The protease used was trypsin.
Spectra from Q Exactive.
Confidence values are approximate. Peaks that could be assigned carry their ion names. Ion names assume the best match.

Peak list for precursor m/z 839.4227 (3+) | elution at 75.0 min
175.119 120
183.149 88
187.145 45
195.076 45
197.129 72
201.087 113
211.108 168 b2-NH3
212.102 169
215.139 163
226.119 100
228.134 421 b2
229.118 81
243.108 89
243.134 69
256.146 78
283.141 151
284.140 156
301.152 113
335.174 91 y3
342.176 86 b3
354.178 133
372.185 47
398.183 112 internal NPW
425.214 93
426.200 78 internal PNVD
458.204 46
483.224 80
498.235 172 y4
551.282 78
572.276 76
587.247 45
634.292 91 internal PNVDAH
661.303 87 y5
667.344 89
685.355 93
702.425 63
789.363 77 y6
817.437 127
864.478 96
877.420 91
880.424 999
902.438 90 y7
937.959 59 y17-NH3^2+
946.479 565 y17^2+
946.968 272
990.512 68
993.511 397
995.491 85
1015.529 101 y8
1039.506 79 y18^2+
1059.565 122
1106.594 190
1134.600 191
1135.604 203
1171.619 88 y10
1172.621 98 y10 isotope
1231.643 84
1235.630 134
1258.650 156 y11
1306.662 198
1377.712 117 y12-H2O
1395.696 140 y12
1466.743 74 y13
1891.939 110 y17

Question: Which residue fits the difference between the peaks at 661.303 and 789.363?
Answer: The gap comes to 128.060. The residue that fits is glutamine (Q), residue mass 128.059.

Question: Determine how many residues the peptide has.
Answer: Number of residues: 22.

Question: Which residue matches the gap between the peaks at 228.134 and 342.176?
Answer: With a residue mass of 114.043, asparagine (N) matches the gap of 114.042.

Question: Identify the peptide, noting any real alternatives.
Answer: VQNPWPNVDAHSGVLLQYYGMK
Probability correct: 0.90

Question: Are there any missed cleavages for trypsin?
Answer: Zero.